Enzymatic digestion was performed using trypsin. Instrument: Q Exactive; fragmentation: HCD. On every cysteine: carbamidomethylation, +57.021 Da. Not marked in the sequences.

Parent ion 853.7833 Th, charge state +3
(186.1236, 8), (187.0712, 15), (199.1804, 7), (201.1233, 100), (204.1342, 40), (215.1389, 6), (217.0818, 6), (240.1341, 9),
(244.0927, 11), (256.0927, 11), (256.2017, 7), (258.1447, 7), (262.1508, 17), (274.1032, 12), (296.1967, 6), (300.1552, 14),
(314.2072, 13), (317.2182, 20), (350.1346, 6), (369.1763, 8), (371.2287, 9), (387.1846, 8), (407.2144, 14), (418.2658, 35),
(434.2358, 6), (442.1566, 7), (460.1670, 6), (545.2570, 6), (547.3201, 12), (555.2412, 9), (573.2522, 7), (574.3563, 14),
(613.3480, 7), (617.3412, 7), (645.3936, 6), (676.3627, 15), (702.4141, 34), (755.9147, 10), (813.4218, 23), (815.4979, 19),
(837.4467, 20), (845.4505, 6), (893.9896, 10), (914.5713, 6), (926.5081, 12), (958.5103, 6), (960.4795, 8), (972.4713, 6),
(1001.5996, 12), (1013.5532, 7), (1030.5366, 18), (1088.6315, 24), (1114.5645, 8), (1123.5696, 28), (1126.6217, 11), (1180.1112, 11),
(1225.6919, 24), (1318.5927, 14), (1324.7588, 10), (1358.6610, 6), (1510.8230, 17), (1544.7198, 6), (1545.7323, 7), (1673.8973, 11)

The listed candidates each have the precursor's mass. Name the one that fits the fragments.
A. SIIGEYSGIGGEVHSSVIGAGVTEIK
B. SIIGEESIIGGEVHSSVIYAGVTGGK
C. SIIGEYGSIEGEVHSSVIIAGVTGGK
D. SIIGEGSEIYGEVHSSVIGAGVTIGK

Final answer: D, SIIGEGSEIYGEVHSSVIGAGVTIGK. Series b and y, matched ions: 6 for A, 7 for B, 17 for C and 25 for D.

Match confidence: confident
Ion assignments: y2 204.1342; y3 317.2182; y4 418.2658; y6 574.3563; y7 645.3936; y8 702.4141; y9 815.4979; y10 914.5713; y11 1001.5996; y12 1088.6315; y13 1225.6919; y13(2+) 613.3480; y14 1324.7588; y16 1510.8230; y16(2+) 755.9147; y17 1673.8973; y17(2+) 837.4467; y18(2+) 893.9896; y19(2+) 958.5103; y21(2+) 1030.5366; y23(2+) 1123.5696; y24(2+) 1180.1112; b2 201.1233; b3 314.2072; b4 371.2287; y2-H2O 186.1236; y23-H2O(2+) 1114.5645; b3-H2O 296.1967; int(GE) 187.0712; int(TI) 215.1389; int(SE) 217.0818; int(GVT-H2O) 240.1341; int(GEG) 244.0927; int(EGS-H2O) 256.0927; int(GVT) 258.1447; int(EGS) 274.1032; int(IGE) 300.1552; int(YGE) 350.1346; int(GSEI) 387.1846